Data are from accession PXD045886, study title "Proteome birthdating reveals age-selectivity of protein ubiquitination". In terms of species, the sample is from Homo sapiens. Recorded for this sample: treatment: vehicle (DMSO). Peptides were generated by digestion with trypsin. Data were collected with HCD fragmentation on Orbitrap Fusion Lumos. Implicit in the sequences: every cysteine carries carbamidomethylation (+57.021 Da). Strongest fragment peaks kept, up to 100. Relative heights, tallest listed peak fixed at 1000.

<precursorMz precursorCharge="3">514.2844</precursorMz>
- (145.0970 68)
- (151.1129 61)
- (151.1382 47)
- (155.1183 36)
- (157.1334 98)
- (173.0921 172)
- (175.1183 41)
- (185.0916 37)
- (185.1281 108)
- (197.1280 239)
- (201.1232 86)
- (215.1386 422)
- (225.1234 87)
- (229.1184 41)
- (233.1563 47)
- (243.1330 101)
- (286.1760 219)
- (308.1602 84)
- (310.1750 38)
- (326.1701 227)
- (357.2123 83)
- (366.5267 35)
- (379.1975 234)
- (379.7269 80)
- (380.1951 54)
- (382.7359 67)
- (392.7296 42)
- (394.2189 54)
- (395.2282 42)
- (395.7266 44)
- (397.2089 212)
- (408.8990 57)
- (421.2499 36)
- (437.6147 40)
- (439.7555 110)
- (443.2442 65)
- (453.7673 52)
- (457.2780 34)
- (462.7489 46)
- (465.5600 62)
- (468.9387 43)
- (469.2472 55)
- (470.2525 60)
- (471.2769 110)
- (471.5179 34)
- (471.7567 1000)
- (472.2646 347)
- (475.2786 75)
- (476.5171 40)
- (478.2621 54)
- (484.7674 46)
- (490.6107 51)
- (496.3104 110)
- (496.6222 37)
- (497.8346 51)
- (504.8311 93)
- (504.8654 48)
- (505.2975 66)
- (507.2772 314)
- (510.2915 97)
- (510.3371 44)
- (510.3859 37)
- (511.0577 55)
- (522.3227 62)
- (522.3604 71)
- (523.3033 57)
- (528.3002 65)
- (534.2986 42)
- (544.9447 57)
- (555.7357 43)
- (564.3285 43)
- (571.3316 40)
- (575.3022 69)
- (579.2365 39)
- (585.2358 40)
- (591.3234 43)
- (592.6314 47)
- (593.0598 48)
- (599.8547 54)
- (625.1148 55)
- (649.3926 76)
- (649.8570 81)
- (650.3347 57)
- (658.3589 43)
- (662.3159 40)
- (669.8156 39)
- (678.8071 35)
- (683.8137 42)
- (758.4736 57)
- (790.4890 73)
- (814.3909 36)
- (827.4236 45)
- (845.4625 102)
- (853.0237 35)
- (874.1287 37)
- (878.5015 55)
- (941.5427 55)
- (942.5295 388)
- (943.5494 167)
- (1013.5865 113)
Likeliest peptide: no confident match
Observed mass: 1539.831 Da